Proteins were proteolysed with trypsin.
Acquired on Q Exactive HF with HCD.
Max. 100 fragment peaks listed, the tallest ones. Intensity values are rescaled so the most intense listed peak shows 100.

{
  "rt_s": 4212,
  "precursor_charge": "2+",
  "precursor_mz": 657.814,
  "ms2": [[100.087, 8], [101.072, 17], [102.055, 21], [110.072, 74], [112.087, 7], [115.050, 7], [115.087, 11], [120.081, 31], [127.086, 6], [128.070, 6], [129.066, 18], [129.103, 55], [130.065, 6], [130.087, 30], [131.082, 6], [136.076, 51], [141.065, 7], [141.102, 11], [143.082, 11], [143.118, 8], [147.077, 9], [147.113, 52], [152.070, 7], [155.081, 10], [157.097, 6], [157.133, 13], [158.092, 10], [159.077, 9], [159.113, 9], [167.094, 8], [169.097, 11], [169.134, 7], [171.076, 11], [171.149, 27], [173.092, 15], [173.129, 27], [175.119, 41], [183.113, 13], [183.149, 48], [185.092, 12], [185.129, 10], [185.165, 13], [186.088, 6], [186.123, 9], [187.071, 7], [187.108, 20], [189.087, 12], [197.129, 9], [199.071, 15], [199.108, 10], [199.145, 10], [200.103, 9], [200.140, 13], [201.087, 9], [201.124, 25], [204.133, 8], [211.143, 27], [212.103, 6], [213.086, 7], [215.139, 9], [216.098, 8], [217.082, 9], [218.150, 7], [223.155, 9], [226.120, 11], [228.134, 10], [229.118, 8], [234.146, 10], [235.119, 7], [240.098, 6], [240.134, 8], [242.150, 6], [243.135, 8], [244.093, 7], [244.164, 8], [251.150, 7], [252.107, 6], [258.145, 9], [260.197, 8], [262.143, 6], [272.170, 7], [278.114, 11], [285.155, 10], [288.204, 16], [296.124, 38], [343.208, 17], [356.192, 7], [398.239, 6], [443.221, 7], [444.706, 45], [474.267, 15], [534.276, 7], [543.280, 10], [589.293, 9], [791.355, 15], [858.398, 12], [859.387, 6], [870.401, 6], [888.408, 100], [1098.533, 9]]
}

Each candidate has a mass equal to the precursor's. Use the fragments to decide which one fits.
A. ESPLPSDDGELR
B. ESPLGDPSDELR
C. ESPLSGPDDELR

Answer: A
Matched b and y ions stand at 9 for A, 6 for B and 6 for C.

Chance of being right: 0.99
Peak annotations:
y1: 175.119
y2: 288.204
y4: 474.267
y5: 589.293
y7: 791.355
y8: 888.408
y8(2+): 444.706
y10: 1098.533
b2: 217.082
y1-NH3: 158.092
y8-H2O: 870.401
b2-H2O: 199.071
b3-H2O: 296.124
a1: 102.055
a2: 189.087
immonium R-NH3: 112.087